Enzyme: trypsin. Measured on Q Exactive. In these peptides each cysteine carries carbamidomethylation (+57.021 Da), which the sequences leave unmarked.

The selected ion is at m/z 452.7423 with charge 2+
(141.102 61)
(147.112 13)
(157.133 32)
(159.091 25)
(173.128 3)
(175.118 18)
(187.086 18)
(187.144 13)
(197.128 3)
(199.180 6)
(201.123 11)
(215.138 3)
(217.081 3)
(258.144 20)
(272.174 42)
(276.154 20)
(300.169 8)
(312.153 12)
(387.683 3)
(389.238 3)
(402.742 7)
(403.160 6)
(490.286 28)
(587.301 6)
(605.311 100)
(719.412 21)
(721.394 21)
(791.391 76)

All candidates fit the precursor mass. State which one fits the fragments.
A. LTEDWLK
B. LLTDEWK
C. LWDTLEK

Answer: C
Matching the b and y ions to the spectrum gives 3 for A, 2 for B and 7 for C.

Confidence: 99%
Fragment annotation: 147.112 is y1+ | 276.154 is y2+ | 389.238 is y3+ | 490.286 is y4+ | 605.311 is y5+ | 791.391 is y6+ | 300.169 is b2+ | 258.144 is y2-H2O+ | 587.301 is y5-H2O+ | 387.683 is y6-NH3++ | 272.174 is a2+ | 187.144 is int. TL-CO | 197.128 is int. TL-H2O | 215.138 is int. TL | 217.081 is int. DT | 403.160 is int. WDT | 159.091 is immonium W